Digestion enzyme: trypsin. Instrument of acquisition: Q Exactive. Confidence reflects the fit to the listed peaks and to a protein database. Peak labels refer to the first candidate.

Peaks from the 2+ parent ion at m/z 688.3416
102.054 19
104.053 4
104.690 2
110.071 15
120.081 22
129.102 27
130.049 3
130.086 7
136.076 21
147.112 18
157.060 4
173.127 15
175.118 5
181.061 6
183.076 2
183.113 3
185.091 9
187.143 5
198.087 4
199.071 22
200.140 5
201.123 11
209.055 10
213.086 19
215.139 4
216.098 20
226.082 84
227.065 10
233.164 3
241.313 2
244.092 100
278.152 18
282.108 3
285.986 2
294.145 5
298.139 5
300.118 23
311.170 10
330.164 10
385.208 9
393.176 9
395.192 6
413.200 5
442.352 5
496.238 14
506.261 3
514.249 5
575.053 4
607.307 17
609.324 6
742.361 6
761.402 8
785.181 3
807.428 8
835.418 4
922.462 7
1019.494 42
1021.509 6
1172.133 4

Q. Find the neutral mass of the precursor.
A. From (m/z − 1.00728) × 2 we get 1374.669 Da.

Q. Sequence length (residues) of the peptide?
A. It contains 12 residues.

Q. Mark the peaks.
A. y1 +K 147.112 | y2 +M 278.152 | y3 +D 393.176 | y4 +I 506.261 | y5 +T 607.307 | y7 +SI 807.428 | y8 +D 922.462 | y9 +P 1019.494 | b2 +EN 244.092 | y1-H2O 129.102 | y1-NH3 130.086 | b2-H2O 226.082 | b2-NH3 227.065 | a1 102.054 | a2 216.098 | internal SI-CO 173.127 | internal SI-H2O 183.113 | internal PD-CO 185.091 | internal IT-CO 187.143 | internal SI 201.123 | internal PD 213.086 | internal IT 215.139 | internal PDS-H2O 282.108 | internal PDS 300.118 | internal TID 330.164 | internal IPDS 413.200 | internal PDSIT 514.249 | immonium M 104.053

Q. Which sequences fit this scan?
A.
- ENIPDSITIDMK	99%